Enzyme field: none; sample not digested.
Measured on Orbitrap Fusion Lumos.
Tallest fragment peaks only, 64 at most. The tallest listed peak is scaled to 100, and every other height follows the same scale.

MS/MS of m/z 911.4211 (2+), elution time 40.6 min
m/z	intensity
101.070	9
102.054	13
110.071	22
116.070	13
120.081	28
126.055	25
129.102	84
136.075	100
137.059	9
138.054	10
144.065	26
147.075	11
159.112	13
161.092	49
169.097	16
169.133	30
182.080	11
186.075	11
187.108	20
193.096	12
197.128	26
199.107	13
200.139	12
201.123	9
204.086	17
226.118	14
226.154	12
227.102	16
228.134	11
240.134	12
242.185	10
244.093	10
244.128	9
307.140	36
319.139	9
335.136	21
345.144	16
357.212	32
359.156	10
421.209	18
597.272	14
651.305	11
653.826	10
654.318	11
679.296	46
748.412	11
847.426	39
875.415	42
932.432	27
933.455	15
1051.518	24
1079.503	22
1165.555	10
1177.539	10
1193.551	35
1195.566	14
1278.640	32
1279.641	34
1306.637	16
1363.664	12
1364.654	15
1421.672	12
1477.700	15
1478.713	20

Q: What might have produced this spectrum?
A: {"NMRYNPVGFNIGGGYY": 0.99}

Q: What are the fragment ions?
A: {"Imm-F": 120.08, "Imm-Y": 136.08, "y_1+": 182.08, "int. IGG": 228.13, "int. GFN": 319.14, "int. GGGY": 335.14, "y_2+": 345.14, "b_10++": 597.27, "a_5+": 651.31, "b_11++": 653.83, "b_5+": 679.30, "a_7+": 847.43, "b_7+": 875.42, "b_8+": 932.43, "a_9+": 1051.52, "b_9+": 1079.50, "a_10+": 1165.56, "b_10+": 1193.55, "a_11+": 1278.64, "a_11+ iso1": 1279.64, "b_11+": 1306.64, "b_12+": 1363.66, "b_14+": 1477.70, "b_14+ iso1": 1478.71}